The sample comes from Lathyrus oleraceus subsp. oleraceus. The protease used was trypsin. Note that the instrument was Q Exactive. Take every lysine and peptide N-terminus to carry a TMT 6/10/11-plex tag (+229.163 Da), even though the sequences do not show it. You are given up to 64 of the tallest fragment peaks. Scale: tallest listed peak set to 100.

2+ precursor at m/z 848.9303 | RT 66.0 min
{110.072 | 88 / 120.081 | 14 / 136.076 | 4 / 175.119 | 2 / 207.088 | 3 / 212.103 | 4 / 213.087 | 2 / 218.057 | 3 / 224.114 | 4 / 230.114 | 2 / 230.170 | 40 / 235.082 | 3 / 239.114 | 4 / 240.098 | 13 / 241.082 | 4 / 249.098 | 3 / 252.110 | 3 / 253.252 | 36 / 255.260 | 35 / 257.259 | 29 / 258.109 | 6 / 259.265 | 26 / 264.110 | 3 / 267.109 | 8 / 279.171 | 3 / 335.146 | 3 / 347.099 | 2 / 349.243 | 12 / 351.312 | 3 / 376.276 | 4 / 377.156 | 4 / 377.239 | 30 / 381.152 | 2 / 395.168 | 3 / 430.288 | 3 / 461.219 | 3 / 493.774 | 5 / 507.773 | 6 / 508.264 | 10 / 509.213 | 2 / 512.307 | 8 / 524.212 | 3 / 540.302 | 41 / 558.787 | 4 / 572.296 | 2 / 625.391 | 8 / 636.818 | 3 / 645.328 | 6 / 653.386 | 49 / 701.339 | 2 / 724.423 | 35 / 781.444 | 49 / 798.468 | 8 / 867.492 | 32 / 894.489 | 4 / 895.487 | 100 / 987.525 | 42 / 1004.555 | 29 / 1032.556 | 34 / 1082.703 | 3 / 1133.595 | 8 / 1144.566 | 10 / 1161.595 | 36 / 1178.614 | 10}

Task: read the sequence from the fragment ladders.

The precursor sits at m/z 848.9303 with charge 2+, so the neutral mass is 1695.846 Da.

Take a proton (1.007) as the start and read the b series from the N-terminus:
b1 377.239: +376.232 = F with the terminal +229.16
b2 540.302: +163.063 = Y
b3 653.386: +113.084 = L/I
b4 724.423: +71.037 = A
b5 781.444: +57.021 = G
b6 895.487: +114.043 = N
b7 1032.556: +137.069 = H
b8 1161.595: +129.039 = E
The gap from the last b ion to the whole peptide (MH+, less water) is 517.25, which corresponds to an open gap

Reading, N- to C-terminus: FYLAGNHE[gap 517.25] (unresolved stretches are given as masses). I and L are not distinguished.

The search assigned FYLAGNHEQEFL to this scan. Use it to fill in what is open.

517.25 Da is QEFL, whose residues add up to 517.254.
The peptide's calculated mass is 1695.846 Da.

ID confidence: 99%
What each peak is: {"279.171": "y2 +FL", "377.239": "b1 +F", "540.302": "b2 +Y", "653.386": "b3 +L", "724.423": "b4 +A", "781.444": "b5 +G", "895.487": "b6 +N", "1032.556": "b7 +H", "1161.595": "b8 +E", "645.328": "b9++ +Q", "507.773": "b7-H2O++", "508.264": "b7-NH3++", "1144.566": "b8-NH3", "572.296": "b8-H2O++", "636.818": "b9-NH3++", "701.339": "b10-NH3++", "349.243": "a1", "512.307": "a2", "625.391": "a3", "867.492": "a6", "1004.555": "a7", "1133.595": "a8", "224.114": "NH-CO internal", "230.114": "EQ-CO internal", "239.114": "HE-CO internal", "240.098": "EQ-H2O internal", "249.098": "HE-H2O internal", "252.110": "NH internal", "258.109": "EQ internal", "267.109": "HE internal", "377.156": "HEQ-H2O internal", "381.152": "NHE internal", "395.168": "HEQ internal", "509.213": "NHEQ internal", "524.212": "HEQE internal", "110.072": "imm H", "120.081": "imm F", "136.076": "imm Y", "230.170": "whole tag"}